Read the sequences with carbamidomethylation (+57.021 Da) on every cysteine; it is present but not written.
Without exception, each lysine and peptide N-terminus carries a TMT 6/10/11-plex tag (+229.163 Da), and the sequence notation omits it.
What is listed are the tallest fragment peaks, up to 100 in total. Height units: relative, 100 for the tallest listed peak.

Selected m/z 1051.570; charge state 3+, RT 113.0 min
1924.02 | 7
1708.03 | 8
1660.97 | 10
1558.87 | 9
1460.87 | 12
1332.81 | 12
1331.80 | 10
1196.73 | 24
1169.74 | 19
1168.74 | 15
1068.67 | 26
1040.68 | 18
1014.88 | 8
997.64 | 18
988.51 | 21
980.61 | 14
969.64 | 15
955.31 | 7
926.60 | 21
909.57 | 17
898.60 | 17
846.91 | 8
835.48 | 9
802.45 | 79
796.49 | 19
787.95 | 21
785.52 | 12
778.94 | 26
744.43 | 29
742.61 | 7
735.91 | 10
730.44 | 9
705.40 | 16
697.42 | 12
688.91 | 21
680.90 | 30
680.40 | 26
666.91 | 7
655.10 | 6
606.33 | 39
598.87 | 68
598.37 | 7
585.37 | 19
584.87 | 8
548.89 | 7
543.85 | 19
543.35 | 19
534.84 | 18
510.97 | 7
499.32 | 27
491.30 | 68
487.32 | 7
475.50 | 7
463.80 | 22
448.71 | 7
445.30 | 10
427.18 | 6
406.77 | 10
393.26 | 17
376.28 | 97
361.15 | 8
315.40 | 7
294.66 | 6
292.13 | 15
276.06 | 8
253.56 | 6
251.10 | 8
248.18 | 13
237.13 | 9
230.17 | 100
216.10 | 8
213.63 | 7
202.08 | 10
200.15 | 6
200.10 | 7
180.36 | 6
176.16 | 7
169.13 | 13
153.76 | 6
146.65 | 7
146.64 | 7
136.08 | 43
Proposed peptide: TRINVLAAQYQSLLNSYGEPVDDK
P(correct): 99%
PTMs: only the fixed ones | Elemental formula: C134[13C]8H228N34[15N]2O44 | Calculated monoisotopic mass: 3151.6919 Da | Explained intensity: 72% | Bonds covered: 14 of 23 | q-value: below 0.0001 | Protein: Dynamin-1-like protein (Dnm1l, Q8K1M6) | Residues: 306-329 | Protein's organism: Mus musculus | Observed mass: 3151.688 Da
Peaks accounted for:
y(1) 376.28
y(2) 491.30
y(3) 606.33
y(4) 705.40
y(5) 802.45
y(7) 988.51
b(2) 487.32
b(6) 926.60
b(6)²⁺ 463.80
b(7) 997.64
b(7)²⁺ 499.32
b(8) 1068.67
b(8)²⁺ 534.84
b(9) 1196.73
b(9)²⁺ 598.87
b(10)²⁺ 680.40
b(11)²⁺ 744.43
b(12)²⁺ 787.95
b(4)-NH3 697.42
b(5)-NH3 796.49
b(6)-NH3 909.57
b(7)-NH3 980.61
b(11)-NH3²⁺ 735.91
b(12)-H2O²⁺ 778.94
b(13)-H2O²⁺ 835.48
a(6) 898.60
a(7) 969.64
a(8) 1040.68
a(9) 1168.74
int AQ 200.10
int NS 202.08
int QS 216.10
int SY 251.10
int QY 292.13
int PVDD 427.18
imm Y 136.08
tag ion 230.17
b(10)²⁺ isotope 680.90
a(9) isotope 1169.74

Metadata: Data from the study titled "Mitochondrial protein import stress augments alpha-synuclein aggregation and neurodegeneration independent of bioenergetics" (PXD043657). The sample is from Mus musculus. Sample details: material: spinal cord, Triton X-100 insoluble fraction; extract: 0.5% Triton X-100 insoluble fraction. Proteins were proteolysed with trypsin. Acquired on Orbitrap Fusion Lumos.